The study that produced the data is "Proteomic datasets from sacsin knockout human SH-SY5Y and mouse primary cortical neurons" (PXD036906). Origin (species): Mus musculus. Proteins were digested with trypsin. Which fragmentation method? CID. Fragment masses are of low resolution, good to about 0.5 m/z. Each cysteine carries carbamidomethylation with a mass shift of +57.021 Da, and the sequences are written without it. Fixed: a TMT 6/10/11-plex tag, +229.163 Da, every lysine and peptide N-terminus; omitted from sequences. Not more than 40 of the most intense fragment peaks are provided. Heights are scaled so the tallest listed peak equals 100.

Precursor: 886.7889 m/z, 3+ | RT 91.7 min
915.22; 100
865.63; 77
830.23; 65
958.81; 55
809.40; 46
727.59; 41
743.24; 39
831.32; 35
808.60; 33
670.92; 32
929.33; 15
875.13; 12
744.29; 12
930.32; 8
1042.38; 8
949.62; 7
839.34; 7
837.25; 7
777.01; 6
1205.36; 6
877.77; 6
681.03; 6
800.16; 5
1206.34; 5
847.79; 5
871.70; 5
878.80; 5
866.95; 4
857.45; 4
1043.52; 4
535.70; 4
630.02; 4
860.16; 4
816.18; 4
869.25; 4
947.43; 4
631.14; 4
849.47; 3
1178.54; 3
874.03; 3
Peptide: TFCFANNGQALYLVSPTEIQR
How sure: fairly confident, 90%
Mods: only the fixed ones; Precursor mass error: -1.0 ppm; Bond coverage: 7 of 20; Organism: Mus musculus
Fragment ions: 670.92 -> b_10^2; 727.59 -> b_11^2; 743.24 -> y_6; 744.29 -> y_6 isotope; 808.60 -> b_12^2; 830.23 -> y_7; 831.32 -> y_7 isotope; 865.63 -> b_13^2; 915.22 -> b_14^2; 929.33 -> y_8; 930.32 -> y_8 isotope; 958.81 -> b_15^2; 1042.38 -> y_9; 1043.52 -> y_9 isotope; 1178.54 -> b_19^2; 1205.36 -> y_10; 1206.34 -> y_10 isotope